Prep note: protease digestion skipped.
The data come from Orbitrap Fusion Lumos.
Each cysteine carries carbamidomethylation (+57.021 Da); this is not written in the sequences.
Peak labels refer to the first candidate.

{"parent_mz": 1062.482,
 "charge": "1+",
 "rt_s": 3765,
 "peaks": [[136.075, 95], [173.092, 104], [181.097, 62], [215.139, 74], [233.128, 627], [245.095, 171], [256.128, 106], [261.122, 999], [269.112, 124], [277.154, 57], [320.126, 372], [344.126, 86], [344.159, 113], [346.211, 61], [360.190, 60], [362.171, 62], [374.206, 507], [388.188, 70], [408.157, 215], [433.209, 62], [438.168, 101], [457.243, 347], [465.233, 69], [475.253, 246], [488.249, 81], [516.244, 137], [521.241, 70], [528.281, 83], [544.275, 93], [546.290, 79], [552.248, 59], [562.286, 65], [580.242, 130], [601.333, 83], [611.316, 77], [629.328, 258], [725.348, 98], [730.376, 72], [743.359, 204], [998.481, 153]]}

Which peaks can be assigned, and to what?
y2 +SY 269.112; y6 743.359; b2 +TA 173.092; b3 +M[Oxidation] 320.126; b5 +PY 580.242; y4-H2O 465.233; y6-H2O 725.348; b3-CH4SO 256.128; b5-CH4SO 516.244; b6-CH4SO 629.328; b7-CH4SO 730.376; a5 552.248; parent-CH4SO 998.481; imm Y 136.075

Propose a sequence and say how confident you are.
TAM[Oxidation]PYLTSY (99%)

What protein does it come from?
YTH domain-containing family protein 2 (YTHDF2, Q9Y5A9, Homo sapiens), residues 81 to 89.